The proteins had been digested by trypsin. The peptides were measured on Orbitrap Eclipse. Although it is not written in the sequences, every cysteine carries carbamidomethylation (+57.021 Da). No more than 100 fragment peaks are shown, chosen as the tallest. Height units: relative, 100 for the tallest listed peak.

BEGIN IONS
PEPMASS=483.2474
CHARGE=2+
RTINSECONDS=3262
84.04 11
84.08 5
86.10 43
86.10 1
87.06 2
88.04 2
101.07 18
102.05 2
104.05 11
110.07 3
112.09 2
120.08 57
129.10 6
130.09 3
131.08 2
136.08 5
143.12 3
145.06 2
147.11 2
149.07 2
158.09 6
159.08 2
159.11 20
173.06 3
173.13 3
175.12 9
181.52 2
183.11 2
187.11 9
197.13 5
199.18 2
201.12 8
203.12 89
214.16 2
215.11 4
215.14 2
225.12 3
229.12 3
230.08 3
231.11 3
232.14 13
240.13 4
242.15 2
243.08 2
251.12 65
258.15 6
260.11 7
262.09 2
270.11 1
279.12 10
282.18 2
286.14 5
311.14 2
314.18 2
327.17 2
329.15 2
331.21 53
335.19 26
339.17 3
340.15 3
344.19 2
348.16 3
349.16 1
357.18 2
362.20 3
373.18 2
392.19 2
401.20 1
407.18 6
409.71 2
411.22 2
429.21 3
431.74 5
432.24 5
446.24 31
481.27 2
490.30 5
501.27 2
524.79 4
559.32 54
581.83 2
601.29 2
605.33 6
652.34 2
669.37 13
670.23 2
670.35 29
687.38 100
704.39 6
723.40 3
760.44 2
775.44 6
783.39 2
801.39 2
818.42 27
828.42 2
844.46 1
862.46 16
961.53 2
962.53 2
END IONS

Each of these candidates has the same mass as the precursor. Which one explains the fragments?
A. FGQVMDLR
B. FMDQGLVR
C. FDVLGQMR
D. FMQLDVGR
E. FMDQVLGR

Best fit: D

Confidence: firm, 99%
Annotation:
  687.38 y6
  251.12 a2
  120.08 imm(F)
  559.32 y5
  331.21 y3
  86.10 imm(L/I)
  446.24 y4
  670.35 y6-NH3
  818.42 y7
  335.19 y6-H2O²⁺
  101.07 imm(Q)
  232.14 y2
  669.37 y6-H2O
  104.05 imm(M)
  84.04 imm(Q-NH3)
  279.12 b2
  175.12 y1
  201.12 LD-CO internal
  260.11 MQ internal
  407.18 b3
  158.09 y1-NH3
  215.11 y2-NH3
  429.21 y4-NH3
  229.12 LD internal
  242.15 QL internal
  214.16 QL-CO internal
  801.39 y7-NH3
  357.18 QLD internal
  314.18 y3-NH3
  112.09 imm(R-NH3)
  344.19 y6²⁺
  88.04 imm(D)
  409.71 y7²⁺
  401.20 y7-NH3²⁺